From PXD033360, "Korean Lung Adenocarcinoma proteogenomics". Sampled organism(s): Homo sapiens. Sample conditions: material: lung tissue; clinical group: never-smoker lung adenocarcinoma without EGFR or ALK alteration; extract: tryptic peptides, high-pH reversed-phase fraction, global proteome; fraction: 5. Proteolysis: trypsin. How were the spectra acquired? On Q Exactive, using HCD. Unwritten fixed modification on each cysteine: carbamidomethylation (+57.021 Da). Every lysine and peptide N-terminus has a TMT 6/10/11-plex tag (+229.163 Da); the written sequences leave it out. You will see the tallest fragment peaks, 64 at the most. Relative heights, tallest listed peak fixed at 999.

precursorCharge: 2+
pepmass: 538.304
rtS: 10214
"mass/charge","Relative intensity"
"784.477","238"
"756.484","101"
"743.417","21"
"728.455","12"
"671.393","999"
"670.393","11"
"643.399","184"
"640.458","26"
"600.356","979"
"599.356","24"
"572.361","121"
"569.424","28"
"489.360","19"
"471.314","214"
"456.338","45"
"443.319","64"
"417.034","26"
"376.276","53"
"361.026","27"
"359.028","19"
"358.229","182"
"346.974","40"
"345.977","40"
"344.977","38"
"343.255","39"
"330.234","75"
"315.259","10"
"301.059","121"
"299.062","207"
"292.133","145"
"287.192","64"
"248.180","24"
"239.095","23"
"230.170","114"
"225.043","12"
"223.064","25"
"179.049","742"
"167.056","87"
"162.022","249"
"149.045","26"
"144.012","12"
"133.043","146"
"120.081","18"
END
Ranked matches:
1. GALEALLC (confidence 99%)
PTMs: only the fixed ones
Molecular formula: C44[13C]4H83N10[15N]O14S
Calculated mass: 1074.5946 Da
Explained intensity: 77%
Source protein: Marginal zone B- and B1-cell-specific protein (MZB1, Q8WU39)
Measured neutral mass: 1074.593 Da
Cleavage: one end was not made by the enzyme
Residues whose order the peaks leave open: none
Ion assignments: 133.043 is imm C(cam) | 179.049 is y1 | 230.170 is tag ion | 287.192 is b1 | 292.133 is y2 | 330.234 is a2 | 358.229 is b2 | 443.319 is a3 | 471.314 is b3 | 572.361 is a4 | 600.356 is b4 | 643.399 is a5 | 671.393 is b5 | 756.484 is a6 | 784.477 is b6